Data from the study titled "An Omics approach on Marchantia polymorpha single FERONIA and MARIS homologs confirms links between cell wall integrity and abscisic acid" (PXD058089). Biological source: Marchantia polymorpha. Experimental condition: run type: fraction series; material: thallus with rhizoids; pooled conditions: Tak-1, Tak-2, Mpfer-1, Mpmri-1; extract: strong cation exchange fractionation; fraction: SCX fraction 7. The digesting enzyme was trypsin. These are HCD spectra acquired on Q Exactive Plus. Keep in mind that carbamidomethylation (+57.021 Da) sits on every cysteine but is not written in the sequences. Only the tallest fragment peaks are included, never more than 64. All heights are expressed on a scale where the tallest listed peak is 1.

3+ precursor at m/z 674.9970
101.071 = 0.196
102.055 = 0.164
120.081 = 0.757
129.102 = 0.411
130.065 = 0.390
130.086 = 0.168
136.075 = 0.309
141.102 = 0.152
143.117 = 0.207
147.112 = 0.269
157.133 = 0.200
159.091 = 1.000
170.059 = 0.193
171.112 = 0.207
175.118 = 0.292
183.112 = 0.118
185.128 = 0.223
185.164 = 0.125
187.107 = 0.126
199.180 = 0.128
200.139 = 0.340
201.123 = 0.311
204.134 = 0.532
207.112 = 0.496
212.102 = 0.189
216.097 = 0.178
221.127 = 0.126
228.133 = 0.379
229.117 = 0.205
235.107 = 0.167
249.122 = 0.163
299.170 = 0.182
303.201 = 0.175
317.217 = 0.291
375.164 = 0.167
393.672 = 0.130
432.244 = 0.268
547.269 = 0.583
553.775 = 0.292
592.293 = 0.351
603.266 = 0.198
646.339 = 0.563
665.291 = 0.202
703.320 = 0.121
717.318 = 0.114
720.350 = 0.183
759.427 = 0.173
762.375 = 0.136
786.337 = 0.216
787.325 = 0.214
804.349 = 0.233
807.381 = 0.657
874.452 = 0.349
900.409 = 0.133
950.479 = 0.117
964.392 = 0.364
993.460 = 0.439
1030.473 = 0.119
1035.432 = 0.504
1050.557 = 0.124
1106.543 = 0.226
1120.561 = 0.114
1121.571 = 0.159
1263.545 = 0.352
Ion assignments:
147.11,y1+
204.13,y2+
303.20,y3+
592.29,y6+
720.35,y7+
807.38,y8+
993.46,y9+
1106.54,y10+
553.78,y10++
212.10,b2+
375.16,b3+
717.32,b6+
804.35,b7+
129.10,y1-H2O+
130.09,y1-NH3+
187.11,y2-NH3+
703.32,y7-NH3+
786.34,b7-H2O+
787.33,b7-NH3+
900.41,b8-NH3+
101.07,Imm-Q
136.08,Imm-Y
159.09,Imm-W
Sequence: PNYLDNSILWSQSSDVGK - 0.99
Elemental formula: C89H135N23O31
Error: -0.1 ppm
Backbone bonds with an ion: 12 of 17
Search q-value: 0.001